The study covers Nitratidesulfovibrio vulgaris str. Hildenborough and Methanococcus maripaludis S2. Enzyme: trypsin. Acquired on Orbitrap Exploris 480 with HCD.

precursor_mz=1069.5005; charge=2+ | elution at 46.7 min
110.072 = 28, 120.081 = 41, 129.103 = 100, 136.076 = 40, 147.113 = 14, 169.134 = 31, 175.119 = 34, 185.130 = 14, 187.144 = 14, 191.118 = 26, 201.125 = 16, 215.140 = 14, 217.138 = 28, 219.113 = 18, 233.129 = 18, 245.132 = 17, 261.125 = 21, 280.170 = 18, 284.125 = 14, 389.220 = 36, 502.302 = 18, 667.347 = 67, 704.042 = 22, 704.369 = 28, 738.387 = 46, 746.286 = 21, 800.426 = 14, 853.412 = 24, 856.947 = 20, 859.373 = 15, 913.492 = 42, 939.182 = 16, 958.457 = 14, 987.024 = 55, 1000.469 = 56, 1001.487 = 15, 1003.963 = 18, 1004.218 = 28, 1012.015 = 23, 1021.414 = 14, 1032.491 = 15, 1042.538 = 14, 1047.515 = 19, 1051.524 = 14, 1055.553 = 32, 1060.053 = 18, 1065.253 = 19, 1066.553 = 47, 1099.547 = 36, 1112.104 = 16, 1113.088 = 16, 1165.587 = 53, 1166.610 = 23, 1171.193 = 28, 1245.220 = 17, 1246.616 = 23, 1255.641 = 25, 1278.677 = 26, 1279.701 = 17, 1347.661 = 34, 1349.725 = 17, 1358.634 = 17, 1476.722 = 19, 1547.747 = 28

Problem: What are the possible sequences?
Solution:
#1 AFEGGEAETFVFDAPFFEK (0.99)

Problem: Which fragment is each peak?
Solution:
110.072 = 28 unknown, 120.081 = 41 immonium F, 129.103 = 100 y1-H2O, 136.076 = 40 unknown, 147.113 = 14 y1, 169.134 = 31 unknown, 175.119 = 34 unknown, 185.130 = 14 unknown, 187.144 = 14 unknown, 191.118 = 26 a2, 201.125 = 16 unknown, 215.140 = 14 unknown, 217.138 = 28 unknown, 219.113 = 18 b2, 233.129 = 18 unknown, 245.132 = 17 unknown, 261.125 = 21 unknown, 280.170 = 18 unknown, 284.125 = 14 int. DAP, 389.220 = 36 unknown, 502.302 = 18 unknown, 667.347 = 67 y5, 704.042 = 22 unknown, 704.369 = 28 unknown, 738.387 = 46 y6, 746.286 = 21 unknown, 800.426 = 14 unknown, 853.412 = 24 y7, 856.947 = 20 unknown, 859.373 = 15 unknown, 913.492 = 42 unknown, 939.182 = 16 unknown, 958.457 = 14 unknown, 987.024 = 55 unknown, 1000.469 = 56 y8, 1001.487 = 15 unknown, 1003.963 = 18 unknown, 1004.218 = 28 unknown, 1012.015 = 23 unknown, 1021.414 = 14 unknown, 1032.491 = 15 unknown, 1042.538 = 14 unknown, 1047.515 = 19 unknown, 1051.524 = 14 unknown, 1055.553 = 32 unknown, 1060.053 = 18 unknown, 1065.253 = 19 unknown, 1066.553 = 47 unknown, 1099.547 = 36 y9, 1112.104 = 16 unknown, 1113.088 = 16 unknown, 1165.587 = 53 unknown, 1166.610 = 23 unknown, 1171.193 = 28 unknown, 1245.220 = 17 unknown, 1246.616 = 23 y10, 1255.641 = 25 unknown, 1278.677 = 26 unknown, 1279.701 = 17 unknown, 1347.661 = 34 y11, 1349.725 = 17 unknown, 1358.634 = 17 unknown, 1476.722 = 19 y12, 1547.747 = 28 y13

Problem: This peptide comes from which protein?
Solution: Diphthamide synthase domain-containing protein (MMP0343, Q6M0C8, Methanococcus maripaludis), residues 176 to 194.